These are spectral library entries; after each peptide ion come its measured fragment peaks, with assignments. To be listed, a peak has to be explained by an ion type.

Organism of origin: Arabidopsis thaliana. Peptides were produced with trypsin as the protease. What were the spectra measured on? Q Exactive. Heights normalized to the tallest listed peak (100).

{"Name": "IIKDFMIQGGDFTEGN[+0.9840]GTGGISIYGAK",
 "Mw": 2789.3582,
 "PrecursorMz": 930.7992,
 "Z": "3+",
 "peak_list": [[120.082, 70, "immonium F"], [129.103, 82, "y1-H2O"], [136.076, 28, "immonium Y"], [147.114, 31, "y1"], [199.182, 51, "a2"], [275.172, 50, "y3"], [315.167, 26, "int. GGIS"], [358.138, 29, "int. QGGD"], [364.189, 66, "int. SIY"], [438.237, 88, "y4"], [638.353, 82, "y6"], [808.459, 30, "y8"], [861.489, 33, "b7"], [865.482, 78, "y9"], [966.533, 38, "y10"], [1023.548, 67, "y11"], [1138.580, 49, "y12"], [1195.601, 100, "y13"], [1324.636, 41, "y14"], [1347.685, 67, "b12-H2O"]]}
P(correct): 99%

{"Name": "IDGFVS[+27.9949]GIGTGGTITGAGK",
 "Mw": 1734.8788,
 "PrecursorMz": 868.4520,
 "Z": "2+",
 "peak_list": [[120.082, 55, "immonium F"], [129.103, 31, "y1-H2O"], [130.087, 13, "y1-NH3"], [147.113, 20, "y1"], [177.103, 12, "int. GF-CO"], [186.125, 6, "y2-H2O"], [201.125, 10, "a2"], [204.136, 16, "y2"], [205.098, 12, "int. GF"], [229.119, 22, "b2"], [275.174, 7, "y3"], [286.141, 53, "b3"], [304.167, 8, "int. GFV"], [320.125, 50, "int. DGF"], [332.195, 30, "y4"], [419.194, 22, "int. DGFV"], [433.249, 41, "y5"], [546.329, 14, "y6"], [761.422, 31, "y9"], [862.469, 19, "y10"], [901.477, 15, "y11-H2O"], [919.489, 100, "y11"], [1032.585, 8, "y12"], [1089.599, 21, "y13"], [1186.614, 27, "y14-H2O"], [1204.622, 46, "y14"], [1303.689, 21, "y15"]]}
P(correct): 90%